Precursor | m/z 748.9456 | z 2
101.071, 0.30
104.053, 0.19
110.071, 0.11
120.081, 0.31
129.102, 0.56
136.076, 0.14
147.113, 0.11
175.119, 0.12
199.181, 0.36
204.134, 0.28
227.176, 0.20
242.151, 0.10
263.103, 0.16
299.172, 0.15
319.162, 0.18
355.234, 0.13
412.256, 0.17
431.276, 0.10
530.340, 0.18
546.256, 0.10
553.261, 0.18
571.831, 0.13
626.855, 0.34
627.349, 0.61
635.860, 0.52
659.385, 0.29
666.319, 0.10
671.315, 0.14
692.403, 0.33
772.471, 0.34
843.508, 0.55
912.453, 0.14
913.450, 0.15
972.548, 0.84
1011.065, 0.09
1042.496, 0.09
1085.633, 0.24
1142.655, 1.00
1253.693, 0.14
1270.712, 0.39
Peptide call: ILQGLEALEVQKR
Certainty: 0.99
Modified residues: none
Chemical formula: C66H117N19O20
Calculated monoisotopic mass: 1495.8722 Da
Precursor mass error: +3.0 ppm
Explained intensity: 71%
Cleavages seen: 11 of 12
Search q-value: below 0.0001
Order taken from the database: Q11-K12
Fragment assignments:
| m/z | ion |
|---|---|
| 1142.655 | y10 |
| 972.548 | y8 |
| 627.349 | y11-NH3 2+ |
| 843.508 | y7 |
| 635.860 | y11 2+ |
| 1270.712 | y11 |
| 199.181 | a2 |
| 772.471 | y6 |
| 626.855 | y11-H2O 2+ |
| 692.403 | y12 2+ |
| 101.071 | immonium Q |
| 659.385 | y5 |
| 1085.633 | y9 |
| 227.176 | b2 |
| 530.340 | y4 |
| 412.256 | b4 |
| 299.172 | internal LQG |
| 1253.693 | y11-NH3 |
| 571.831 | y10 2+ |
| 355.234 | b3 |
| 175.119 | y1 |
| 431.276 | y3 |
| 242.151 | internal LQ |

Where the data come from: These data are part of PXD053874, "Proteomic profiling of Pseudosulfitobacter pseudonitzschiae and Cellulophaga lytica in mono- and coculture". Organisms in this study: Cellulophaga lytica and Pseudosulfitobacter pseudonitzschiae. The sample: material: cells from agar colonies; medium: RMAR agar (1.2% agar). Digestion: trypsin. Setup: Orbitrap Exploris 480, HCD.